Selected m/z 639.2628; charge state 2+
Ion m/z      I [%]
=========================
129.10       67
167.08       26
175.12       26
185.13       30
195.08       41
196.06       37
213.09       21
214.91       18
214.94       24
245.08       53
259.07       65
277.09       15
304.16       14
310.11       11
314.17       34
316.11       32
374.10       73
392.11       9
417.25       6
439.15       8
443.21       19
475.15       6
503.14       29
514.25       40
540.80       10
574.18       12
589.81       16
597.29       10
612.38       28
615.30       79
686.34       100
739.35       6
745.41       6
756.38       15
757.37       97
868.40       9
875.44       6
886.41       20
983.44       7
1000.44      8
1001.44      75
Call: EM[+15.9949]DEAATAEER[+10.0083]
How sure: very strong, 99%
Modified residues: oxidation on M2 and a heavy SILAC label on R11
Chemical formula: C42[13C]6H78N10[15N]4O24S
Error: -0.5 ppm
Share of listed intensity explained: 69%
Cleavages seen: 9 of 10
Stretches of unproven order: E1-M2
Peak labels: 185.13 = y1; 213.09 = b2-CH4SO; 245.08 = int(DE); 259.07 = b2-H2O; 277.09 = b2; 314.17 = y2; 316.11 = int(DEA); 374.10 = b3-H2O; 392.11 = b3; 443.21 = y3; 503.14 = b4-H2O; 514.25 = y4; 574.18 = b5-H2O; 597.29 = y5-H2O; 615.30 = y5; 686.34 = y6; 739.35 = y7-H2O; 757.37 = y7; 868.40 = y8-H2O; 886.41 = y8; 983.44 = y9-H2O; 1001.44 = y9

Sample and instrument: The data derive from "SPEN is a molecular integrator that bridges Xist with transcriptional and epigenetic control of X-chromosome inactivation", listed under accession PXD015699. Derived from Mus musculus. Sample conditions: material: nuclear extract; extract: GFP-trap immunoprecipitate. The peptides result from digestion with trypsin. Tandem mass spectra were obtained on Q Exactive HF-X by means of HCD fragmentation.